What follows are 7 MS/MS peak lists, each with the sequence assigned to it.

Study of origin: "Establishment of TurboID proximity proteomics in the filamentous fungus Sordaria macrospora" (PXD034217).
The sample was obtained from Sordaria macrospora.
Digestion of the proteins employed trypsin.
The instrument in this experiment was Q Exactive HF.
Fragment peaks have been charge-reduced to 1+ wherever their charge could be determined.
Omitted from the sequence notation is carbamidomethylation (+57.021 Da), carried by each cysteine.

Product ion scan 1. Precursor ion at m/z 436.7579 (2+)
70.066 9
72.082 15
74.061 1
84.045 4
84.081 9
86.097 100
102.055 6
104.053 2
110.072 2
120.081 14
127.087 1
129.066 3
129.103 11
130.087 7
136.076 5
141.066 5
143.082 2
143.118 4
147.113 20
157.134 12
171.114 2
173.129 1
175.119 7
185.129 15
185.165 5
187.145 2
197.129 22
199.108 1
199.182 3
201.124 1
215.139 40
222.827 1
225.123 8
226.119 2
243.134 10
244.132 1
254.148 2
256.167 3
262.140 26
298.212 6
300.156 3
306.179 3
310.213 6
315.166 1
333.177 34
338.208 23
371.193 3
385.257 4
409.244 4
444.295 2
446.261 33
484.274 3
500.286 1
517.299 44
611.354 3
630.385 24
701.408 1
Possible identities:
1. ELLALADK (0.99)
Chemical formula: C39H69N9O13
Bonds covered: 6 of 7
Source protein: Orotidine 5'-phosphate decarboxylase (SMACR_07225, A0A8S8ZL45)
Residues: 52-59
Taxon: Sordaria macrospora
Measured neutral mass: 871.501 Da
Marked peaks:
70.066 9 ?
72.082 15 ?
74.061 1 ?
84.045 4 Imm-E-H2O
84.081 9 Imm-K-NH3
86.097 100 Imm-L/I
102.055 6 a1
104.053 2 ?
110.072 2 ?
120.081 14 ?
127.087 1 ?
129.066 3 ?
129.103 11 y1-H2O
130.087 7 y1-NH3
136.076 5 ?
141.066 5 ?
143.082 2 ?
143.118 4 ?
147.113 20 y1
157.134 12 int(LA-CO)
171.114 2 ?
173.129 1 ?
175.119 7 ?
185.129 15 int(LA)
185.165 5 ?
187.145 2 ?
197.129 22 ?
199.108 1 ?
199.182 3 ?
201.124 1 ?
215.139 40 a2
222.827 1 ?
225.123 8 b2-H2O
226.119 2 ?
243.134 10 b2
244.132 1 y2-H2O
254.148 2 ?
256.167 3 int(ALA)
262.140 26 y2
298.212 6 int(LLA)
300.156 3 int(LAD)
306.179 3 ?
310.213 6 ?
315.166 1 y3-H2O
333.177 34 y3
338.208 23 b3-H2O
371.193 3 int(ALAD)
385.257 4 ?
409.244 4 b4-H2O
444.295 2 ?
446.261 33 y4
484.274 3 ?
500.286 1 ?
517.299 44 y5
611.354 3 ?
630.385 24 y6
701.408 1 ?

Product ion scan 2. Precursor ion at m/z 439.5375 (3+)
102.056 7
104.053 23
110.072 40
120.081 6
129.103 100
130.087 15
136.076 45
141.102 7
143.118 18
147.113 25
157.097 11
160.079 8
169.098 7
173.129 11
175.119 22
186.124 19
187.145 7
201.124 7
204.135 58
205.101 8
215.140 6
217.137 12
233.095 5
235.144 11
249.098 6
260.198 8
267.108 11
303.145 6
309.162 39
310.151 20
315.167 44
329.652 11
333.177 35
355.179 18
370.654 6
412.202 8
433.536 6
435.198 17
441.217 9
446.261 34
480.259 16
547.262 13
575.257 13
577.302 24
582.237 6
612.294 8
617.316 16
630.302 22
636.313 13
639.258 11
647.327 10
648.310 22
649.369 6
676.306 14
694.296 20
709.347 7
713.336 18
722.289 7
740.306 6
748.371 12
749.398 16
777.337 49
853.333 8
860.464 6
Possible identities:
1. YRDM(ox)GTMIEGK (0.99)
Chemical formula: C54H89N15O19S2
Bonds covered: 8 of 10
Source protein: Elongation factor 1-alpha (SMACR_03426, A0A8S8ZCE2)
Residues: 539-549
Taxon: Sordaria macrospora
Measured neutral mass: 1315.591 Da
Marked peaks:
102.056 7 Imm-E
104.053 23 Imm-M
110.072 40 ?
120.081 6 ?
129.103 100 y1-H2O
130.087 15 y1-NH3
136.076 45 Imm-Y
141.102 7 ?
143.118 18 ?
147.113 25 y1
157.097 11 ?
160.079 8 ?
169.098 7 ?
173.129 11 ?
175.119 22 ?
186.124 19 y2-H2O
187.145 7 ?
201.124 7 ?
204.135 58 y2
205.101 8 ?
215.140 6 ?
217.137 12 ?
233.095 5 ?
235.144 11 ?
249.098 6 ?
260.198 8 ?
267.108 11 ?
303.145 6 b2-NH3
309.162 39 ?
310.151 20 ?
315.167 44 y3-H2O
329.652 11 ?
333.177 35 y3
355.179 18 ?
370.654 6 b6++
412.202 8 ?
433.536 6 precursor-H2O+++
435.198 17 b3
441.217 9 ?
446.261 34 y4
480.259 16 ?
547.262 13 ?
575.257 13 b5-CH4SO
577.302 24 y5
582.237 6 b4
612.294 8 ?
617.316 16 ?
630.302 22 ?
636.313 13 ?
639.258 11 b5
647.327 10 ?
648.310 22 ?
649.369 6 ?
676.306 14 b6-CH4SO
694.296 20 ?
709.347 7 ?
713.336 18 ?
722.289 7 b6-H2O
740.306 6 b6
748.371 12 ?
749.398 16 ?
777.337 49 ?
853.333 8 b7-H2O
860.464 6 ?

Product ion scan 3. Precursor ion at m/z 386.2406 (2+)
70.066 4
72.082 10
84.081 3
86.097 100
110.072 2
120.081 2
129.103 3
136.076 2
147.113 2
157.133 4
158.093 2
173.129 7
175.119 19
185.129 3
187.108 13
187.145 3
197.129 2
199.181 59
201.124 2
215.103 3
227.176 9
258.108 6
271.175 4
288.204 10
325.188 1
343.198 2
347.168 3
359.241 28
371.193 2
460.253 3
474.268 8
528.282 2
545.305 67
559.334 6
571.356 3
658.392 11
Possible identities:
1. LIADAIR (0.99)
Chemical formula: C34H62N10O10
Bonds covered: 6 of 6
Source protein: Uncharacterized protein (SMACR_00823, A0A8S9A2A6)
Residues: 330-336
Taxon: Sordaria macrospora
Measured neutral mass: 770.467 Da
Marked peaks:
70.066 4 ?
72.082 10 ?
84.081 3 ?
86.097 100 Imm-L/I
110.072 2 ?
120.081 2 ?
129.103 3 ?
136.076 2 ?
147.113 2 ?
157.133 4 int(IA-CO)
158.093 2 y1-NH3
173.129 7 ?
175.119 19 y1
185.129 3 int(IA)
187.108 13 ?
187.145 3 ?
197.129 2 ?
199.181 59 a2
201.124 2 ?
215.103 3 ?
227.176 9 b2
258.108 6 int(ADA)
271.175 4 y2-NH3
288.204 10 y2
325.188 1 ?
343.198 2 ?
347.168 3 ?
359.241 28 y3
371.193 2 int(IADA)
460.253 3 ?
474.268 8 y4
528.282 2 y5-NH3
545.305 67 y5
559.334 6 ?
571.356 3 ?
658.392 11 y6

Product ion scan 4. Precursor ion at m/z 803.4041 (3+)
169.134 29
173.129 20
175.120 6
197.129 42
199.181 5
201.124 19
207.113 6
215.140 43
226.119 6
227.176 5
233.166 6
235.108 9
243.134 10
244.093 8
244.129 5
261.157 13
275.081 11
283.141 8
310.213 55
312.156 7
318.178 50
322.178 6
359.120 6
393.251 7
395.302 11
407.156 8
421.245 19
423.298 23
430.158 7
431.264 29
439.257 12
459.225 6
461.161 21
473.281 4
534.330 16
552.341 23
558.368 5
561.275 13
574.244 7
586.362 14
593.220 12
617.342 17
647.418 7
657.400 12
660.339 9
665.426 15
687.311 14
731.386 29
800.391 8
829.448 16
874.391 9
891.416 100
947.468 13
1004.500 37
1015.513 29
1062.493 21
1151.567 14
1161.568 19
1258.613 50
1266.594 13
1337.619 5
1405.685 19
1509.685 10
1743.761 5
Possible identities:
1. EIPVLIYAGDADFICNWLGNK (0.99)
Chemical formula: C111H166N26O32S
Bonds covered: 15 of 20
Source protein: Carboxypeptidase (SMACR_01911, A0A8S8ZX07)
Residues: 459-479
Taxon: Sordaria macrospora
Measured neutral mass: 2407.190 Da
Marked peaks:
169.134 29 int(PV-CO)
173.129 20 ?
175.120 6 ?
197.129 42 int(PV)
199.181 5 int(LI-CO)
201.124 19 ?
207.113 6 int(YA-CO)
215.140 43 a2
226.119 6 ?
227.176 5 int(LI)
233.166 6 ?
235.108 9 int(YA)
243.134 10 b2
244.093 8 int(AGD)
244.129 5 y2-NH3
261.157 13 y2
275.081 11 int(CN)
283.141 8 ?
310.213 55 int(IPV)
312.156 7 ?
318.178 50 y3
322.178 6 b3-H2O
359.120 6 int(GDAD)
393.251 7 ?
395.302 11 ?
407.156 8 int(YAGD)
421.245 19 b4-H2O
423.298 23 int(IPVL)
430.158 7 ?
431.264 29 y4
439.257 12 b4
459.225 6 ?
461.161 21 int(CNW)
473.281 4 ?
534.330 16 b5-H2O
552.341 23 b5
558.368 5 ?
561.275 13 ?
574.244 7 int(ICNW)
586.362 14 int(PVLIY)
593.220 12 ?
617.342 17 y5
647.418 7 b6-H2O
657.400 12 int(PVLIYA)
660.339 9 ?
665.426 15 b6
687.311 14 ?
731.386 29 y6
800.391 8 ?
829.448 16 ?
874.391 9 y7-NH3
891.416 100 y7
947.468 13 ?
1004.500 37 y8
1015.513 29 ?
1062.493 21 ?
1151.567 14 y9
1161.568 19 ?
1258.613 50 ?
1266.594 13 y10
1337.619 5 y11
1405.685 19 ?
1509.685 10 y13
1743.761 5 ?

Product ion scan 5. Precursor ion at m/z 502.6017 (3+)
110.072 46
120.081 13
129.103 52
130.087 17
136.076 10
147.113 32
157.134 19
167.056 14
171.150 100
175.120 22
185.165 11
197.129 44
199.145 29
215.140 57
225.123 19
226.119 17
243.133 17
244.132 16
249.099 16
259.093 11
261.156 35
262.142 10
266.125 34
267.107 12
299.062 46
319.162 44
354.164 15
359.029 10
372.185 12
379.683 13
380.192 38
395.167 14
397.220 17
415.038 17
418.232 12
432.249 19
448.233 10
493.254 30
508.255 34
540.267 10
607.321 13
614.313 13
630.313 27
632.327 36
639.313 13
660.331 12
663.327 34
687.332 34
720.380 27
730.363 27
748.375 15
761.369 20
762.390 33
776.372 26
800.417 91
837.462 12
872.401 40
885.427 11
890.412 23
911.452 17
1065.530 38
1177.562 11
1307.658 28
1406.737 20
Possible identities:
1. VVIEHQPAELENK (0.99)
Chemical formula: C66H108N18O22
Bonds covered: 7 of 12
Source protein: GTPase-activating protein GYP5 (SMACR_06265, A0A8S8ZK03)
Residues: 847-859
Taxon: Sordaria macrospora
Measured neutral mass: 1504.783 Da
Marked peaks:
110.072 46 Imm-H
120.081 13 ?
129.103 52 y1-H2O
130.087 17 y1-NH3
136.076 10 ?
147.113 32 y1
157.134 19 ?
167.056 14 ?
171.150 100 a2
175.120 22 ?
185.165 11 ?
197.129 44 ?
199.145 29 b2
215.140 57 ?
225.123 19 ?
226.119 17 ?
243.133 17 ?
244.132 16 y2-NH3
249.099 16 ?
259.093 11 ?
261.156 35 y2
262.142 10 ?
266.125 34 ?
267.107 12 ?
299.062 46 ?
319.162 44 ?
354.164 15 ?
359.029 10 ?
372.185 12 y3-H2O
379.683 13 ?
380.192 38 int(IEH)
395.167 14 int(EHQ)
397.220 17 ?
415.038 17 ?
418.232 12 ?
432.249 19 ?
448.233 10 ?
493.254 30 ?
508.255 34 int(IEHQ)
540.267 10 int(PAELE)
607.321 13 ?
614.313 13 y5-H2O
630.313 27 ?
632.327 36 y5
639.313 13 ?
660.331 12 ?
663.327 34 ?
687.332 34 ?
720.380 27 ?
730.363 27 ?
748.375 15 ?
761.369 20 ?
762.390 33 ?
776.372 26 ?
800.417 91 y7
837.462 12 ?
872.401 40 ?
885.427 11 ?
890.412 23 ?
911.452 17 y8-NH3
1065.530 38 y9
1177.562 11 y10-NH3
1307.658 28 y11
1406.737 20 y12

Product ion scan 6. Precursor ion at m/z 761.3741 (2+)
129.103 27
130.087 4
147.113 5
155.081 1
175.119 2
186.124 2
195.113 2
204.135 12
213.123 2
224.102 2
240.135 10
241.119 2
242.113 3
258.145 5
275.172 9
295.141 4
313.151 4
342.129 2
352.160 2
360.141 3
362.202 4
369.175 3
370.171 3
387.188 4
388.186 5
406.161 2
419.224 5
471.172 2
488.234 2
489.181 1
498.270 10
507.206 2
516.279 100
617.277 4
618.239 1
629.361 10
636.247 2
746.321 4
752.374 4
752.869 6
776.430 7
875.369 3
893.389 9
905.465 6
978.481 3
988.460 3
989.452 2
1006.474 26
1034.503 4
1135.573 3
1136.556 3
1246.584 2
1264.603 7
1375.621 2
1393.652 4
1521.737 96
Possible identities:
1. KEETEEFIPGSAGK (0.99)
Chemical formula: C66H104N16O25
Bonds covered: 13 of 13
Source protein: Hyaluronan/mRNA-binding protein domain-containing protein (SMACR_05296, A0A8S8ZNC7)
Residues: 222-235
Taxon: Sordaria macrospora
Measured neutral mass: 1520.734 Da
Marked peaks:
129.103 27 y1-H2O
130.087 4 y1-NH3
147.113 5 y1
155.081 1 int(PG)
175.119 2 ?
186.124 2 y2-H2O
195.113 2 ?
204.135 12 y2
213.123 2 ?
224.102 2 int(PGS-H2O)
240.135 10 b2-H2O
241.119 2 b2-NH3
242.113 3 int(PGS)
258.145 5 b2
275.172 9 y3
295.141 4 ?
313.151 4 int(PGSA)
342.129 2 int(EET-H2O)
352.160 2 ?
360.141 3 int(EET)
362.202 4 y4
369.175 3 b3-H2O
370.171 3 int(PGSAG)
387.188 4 b3
388.186 5 ?
406.161 2 int(EEF)
419.224 5 y5
471.172 2 ?
488.234 2 b4
489.181 1 int(EETE)
498.270 10 y6-H2O
507.206 2 int(TEEF)
516.279 100 y6
617.277 4 b5
618.239 1 ?
629.361 10 y7
636.247 2 ?
746.321 4 b6
752.374 4 precursor-H2O++
752.869 6 precursor-NH3++
776.430 7 y8
875.369 3 b7-H2O
893.389 9 b7
905.465 6 y9
978.481 3 a8
988.460 3 b8-H2O
989.452 2 b8-NH3
1006.474 26 b8
1034.503 4 y10
1135.573 3 y11
1136.556 3 ?
1246.584 2 y12-H2O
1264.603 7 y12
1375.621 2 b13
1393.652 4 y13
1521.737 96 precursor

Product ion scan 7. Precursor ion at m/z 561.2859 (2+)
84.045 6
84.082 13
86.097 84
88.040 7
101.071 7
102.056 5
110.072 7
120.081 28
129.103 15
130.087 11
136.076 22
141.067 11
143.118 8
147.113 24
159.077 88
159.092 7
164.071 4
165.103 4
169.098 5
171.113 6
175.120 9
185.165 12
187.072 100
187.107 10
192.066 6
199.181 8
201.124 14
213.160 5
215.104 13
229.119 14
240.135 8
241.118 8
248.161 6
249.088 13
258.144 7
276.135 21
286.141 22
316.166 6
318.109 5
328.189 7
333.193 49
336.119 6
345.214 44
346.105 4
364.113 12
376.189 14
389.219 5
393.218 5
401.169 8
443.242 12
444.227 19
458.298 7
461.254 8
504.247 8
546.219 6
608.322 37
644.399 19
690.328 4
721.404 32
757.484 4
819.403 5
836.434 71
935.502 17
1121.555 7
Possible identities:
1. DAVDLFQWK (0.99)
Chemical formula: C53H76N12O15
Bonds covered: 7 of 8
Source protein: FAD-binding domain-containing protein (SMACR_07304, A0A8S8ZJW4)
Residues: 428-436
Taxon: Sordaria macrospora
Measured neutral mass: 1120.557 Da
Marked peaks:
84.045 6 Imm-Q-NH3
84.082 13 Imm-K-NH3
86.097 84 Imm-L/I
88.040 7 a1
101.071 7 Imm-Q
102.056 5 ?
110.072 7 ?
120.081 28 Imm-F
129.103 15 y1-H2O
130.087 11 y1-NH3
136.076 22 ?
141.067 11 ?
143.118 8 int(AV-CO)
147.113 24 y1
159.077 88 a2
159.092 7 Imm-W
164.071 4 ?
165.103 4 ?
169.098 5 ?
171.113 6 int(AV)
175.120 9 ?
185.165 12 ?
187.072 100 b2
187.107 10 int(VD-CO)
192.066 6 ?
199.181 8 ?
201.124 14 int(DL-CO)
213.160 5 ?
215.104 13 int(VD)
229.119 14 int(DL)
240.135 8 ?
241.118 8 ?
248.161 6 ?
249.088 13 ?
258.144 7 a3
276.135 21 int(FQ)
286.141 22 b3
316.166 6 y2-NH3
318.109 5 ?
328.189 7 int(VDL)
333.193 49 y2
336.119 6 ?
345.214 44 ?
346.105 4 ?
364.113 12 ?
376.189 14 int(DLF)
389.219 5 int(LFQ)
393.218 5 ?
401.169 8 b4
443.242 12 y3-H2O
444.227 19 y3-NH3
458.298 7 ?
461.254 8 y3
504.247 8 int(DLFQ)
546.219 6 ?
608.322 37 y4
644.399 19 ?
690.328 4 ?
721.404 32 y5
757.484 4 ?
819.403 5 y6-NH3
836.434 71 y6
935.502 17 y7
1121.555 7 ?